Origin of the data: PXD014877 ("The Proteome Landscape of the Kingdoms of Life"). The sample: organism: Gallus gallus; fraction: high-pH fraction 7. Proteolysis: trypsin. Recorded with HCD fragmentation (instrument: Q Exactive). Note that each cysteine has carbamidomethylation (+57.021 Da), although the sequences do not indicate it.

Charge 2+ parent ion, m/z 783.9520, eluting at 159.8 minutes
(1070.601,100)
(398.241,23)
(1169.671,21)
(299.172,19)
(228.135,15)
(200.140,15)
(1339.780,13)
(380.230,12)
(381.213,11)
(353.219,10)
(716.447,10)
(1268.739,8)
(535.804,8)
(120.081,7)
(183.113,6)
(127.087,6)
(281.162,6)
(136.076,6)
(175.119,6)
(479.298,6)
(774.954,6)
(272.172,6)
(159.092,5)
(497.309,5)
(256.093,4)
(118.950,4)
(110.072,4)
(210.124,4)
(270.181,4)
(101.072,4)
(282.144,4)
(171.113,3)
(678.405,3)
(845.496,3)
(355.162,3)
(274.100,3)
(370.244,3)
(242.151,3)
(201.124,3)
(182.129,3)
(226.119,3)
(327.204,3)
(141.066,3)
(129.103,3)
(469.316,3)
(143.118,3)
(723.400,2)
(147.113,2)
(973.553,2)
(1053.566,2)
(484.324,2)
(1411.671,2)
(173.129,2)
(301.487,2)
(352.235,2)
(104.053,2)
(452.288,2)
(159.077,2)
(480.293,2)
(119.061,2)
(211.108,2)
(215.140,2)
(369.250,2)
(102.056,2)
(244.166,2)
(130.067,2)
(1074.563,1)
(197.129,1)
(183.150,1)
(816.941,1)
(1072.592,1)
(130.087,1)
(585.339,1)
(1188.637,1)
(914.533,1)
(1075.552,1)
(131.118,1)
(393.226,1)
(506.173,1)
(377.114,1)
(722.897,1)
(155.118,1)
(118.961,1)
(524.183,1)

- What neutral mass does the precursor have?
  With 1.00728 as the proton mass, (m/z − 1.00728) × 2 = 1565.889 Da.

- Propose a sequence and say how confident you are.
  {"QVAVVPQEPLLFAR": "99%"}

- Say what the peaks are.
  m/z 175.12: y1
m/z 393.23: y3
m/z 716.45: y6
m/z 845.50: y7
m/z 973.55: y8
m/z 1070.60: y9
m/z 535.80: y9^2
m/z 1169.67: y10
m/z 585.34: y10^2
m/z 1268.74: y11
m/z 1339.78: y12
m/z 228.14: b2
m/z 299.17: b3
m/z 398.24: b4
m/z 497.31: b5
m/z 1053.57: y9-NH3
m/z 210.12: b2-H2O
m/z 211.11: b2-NH3
m/z 281.16: b3-H2O
m/z 282.14: b3-NH3
m/z 380.23: b4-H2O
m/z 381.21: b4-NH3
m/z 479.30: b5-H2O
m/z 101.07: a1
m/z 200.14: a2
m/z 370.24: a4
m/z 469.32: a5
m/z 774.95: precursor-H2O^2
m/z 143.12: internal-VA-CO
m/z 171.11: internal-VA
m/z 197.13: internal-VP
m/z 226.12: internal-PQ
m/z 270.18: internal-VAV
m/z 355.16: internal-PQE
m/z 369.25: internal-VAVV
m/z 102.06: imm(E)
m/z 120.08: imm(F)

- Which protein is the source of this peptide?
  Transporter associated with antigen presentation 1 (TAP1, Q5ZFP5, Gallus gallus), residues 409 to 422.

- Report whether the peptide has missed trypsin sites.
  Missed cleavages: none.